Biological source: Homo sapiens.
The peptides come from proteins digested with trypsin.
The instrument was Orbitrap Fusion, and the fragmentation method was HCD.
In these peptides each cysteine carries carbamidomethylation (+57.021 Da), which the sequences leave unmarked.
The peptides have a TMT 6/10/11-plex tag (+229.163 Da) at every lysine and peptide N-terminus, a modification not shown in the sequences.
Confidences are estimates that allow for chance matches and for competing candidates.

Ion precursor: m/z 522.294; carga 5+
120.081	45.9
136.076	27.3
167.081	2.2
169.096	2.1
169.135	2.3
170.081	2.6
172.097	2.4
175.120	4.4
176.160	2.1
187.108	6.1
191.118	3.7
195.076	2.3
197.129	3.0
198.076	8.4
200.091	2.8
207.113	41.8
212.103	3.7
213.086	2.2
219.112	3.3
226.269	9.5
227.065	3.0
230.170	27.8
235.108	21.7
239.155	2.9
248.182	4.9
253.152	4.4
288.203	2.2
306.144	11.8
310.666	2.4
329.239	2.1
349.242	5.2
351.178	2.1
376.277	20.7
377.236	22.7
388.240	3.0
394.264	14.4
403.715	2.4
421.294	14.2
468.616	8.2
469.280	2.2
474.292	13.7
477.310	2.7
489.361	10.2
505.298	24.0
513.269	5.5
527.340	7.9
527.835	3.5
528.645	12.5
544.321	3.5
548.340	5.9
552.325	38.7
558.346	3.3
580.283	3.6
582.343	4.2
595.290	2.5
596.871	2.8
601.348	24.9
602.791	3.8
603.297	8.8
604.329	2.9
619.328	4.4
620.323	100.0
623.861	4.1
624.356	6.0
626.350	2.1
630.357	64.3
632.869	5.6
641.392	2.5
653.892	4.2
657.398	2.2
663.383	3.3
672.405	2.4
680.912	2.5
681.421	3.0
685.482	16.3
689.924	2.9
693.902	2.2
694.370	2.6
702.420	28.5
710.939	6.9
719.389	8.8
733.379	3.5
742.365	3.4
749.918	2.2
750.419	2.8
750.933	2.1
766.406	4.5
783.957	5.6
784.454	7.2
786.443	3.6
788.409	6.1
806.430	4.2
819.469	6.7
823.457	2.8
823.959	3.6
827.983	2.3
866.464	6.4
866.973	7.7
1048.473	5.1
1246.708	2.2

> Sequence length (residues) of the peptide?
Residue count: 18.

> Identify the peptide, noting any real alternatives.
FQDVSFAYPNRPDRPVLK
Conf.: 99%

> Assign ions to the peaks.
b3 (620.32), y14^3 (630.36), F immonium (120.08), internal SF-CO (207.11), y12^3 (552.33), y10-NH3^2 (702.42), intact tag (230.17), Y immonium (136.08), y13^3 (601.35), b2 (505.30), b1 (377.24), internal SF (235.11), y1 (376.28), y4 (685.48), y5^2 (421.29), y10^3 (474.29), y11^3 (528.65), internal SFA (306.14), y2 (489.36), b4 (719.39), b3-NH3 (603.30), y7^2 (527.34), y11-NH3^2 iso1 (784.45), y10^2 (710.94), y12-NH3^2 (819.47), internal VS (187.11), b5-H2O (788.41), y11-NH3^2 (783.96), a1 (349.24), y9-NH3^2 (653.89), b5 (806.43), internal PN (212.10), internal FA-CO (191.12), internal PNRPD (580.28), internal FA (219.11), y15^3 (663.38), internal PV (197.13), y8-NH3^2 (596.87), a2 (477.31), internal PV-CO (169.14), y12^2 (827.98), internal PD (213.09), internal VS-H2O (169.10)

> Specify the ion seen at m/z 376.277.
m/z 376.277 is due to y1, that is, the last residue (K), charge 1+.

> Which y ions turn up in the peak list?
y1, y2, y4, y5, y7, y10, y11, y12, y13, y14 and y15.